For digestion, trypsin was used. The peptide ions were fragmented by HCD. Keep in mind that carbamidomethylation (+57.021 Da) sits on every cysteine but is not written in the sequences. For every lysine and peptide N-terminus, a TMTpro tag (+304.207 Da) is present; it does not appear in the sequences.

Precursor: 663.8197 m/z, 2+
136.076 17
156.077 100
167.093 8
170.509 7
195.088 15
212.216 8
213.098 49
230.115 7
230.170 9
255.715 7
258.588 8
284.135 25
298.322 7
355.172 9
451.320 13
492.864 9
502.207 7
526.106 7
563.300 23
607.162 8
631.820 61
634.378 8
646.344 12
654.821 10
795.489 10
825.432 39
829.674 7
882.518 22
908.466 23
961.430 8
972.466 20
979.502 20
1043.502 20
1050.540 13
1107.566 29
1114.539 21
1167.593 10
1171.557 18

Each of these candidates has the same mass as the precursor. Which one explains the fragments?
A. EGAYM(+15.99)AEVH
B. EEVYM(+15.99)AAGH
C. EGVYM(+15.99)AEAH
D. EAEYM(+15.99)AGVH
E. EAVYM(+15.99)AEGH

Answer: B
How many b and y ions does each candidate match? 2 for A, 11 for B, 2 for C, 2 for D and 4 for E.

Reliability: confident
Peak labels: immonium Y (136.076) | y1+ (156.077) | y2-H2O+ (195.088) | y2+ (213.098) | y3+ (284.135) | y4+ (355.172) | y5+ (502.207) | b2+ (563.300) | precursor-CH4SO++ (631.820) | a3+ (634.378) | b4+ (825.432) | b5-CH4SO+ (908.466) | b5+ (972.466) | b6-CH4SO+ (979.502) | b6+ (1043.502) | b7-CH4SO+ (1050.540) | b8-CH4SO+ (1107.566) | b7+ (1114.539) | b8+ (1171.557)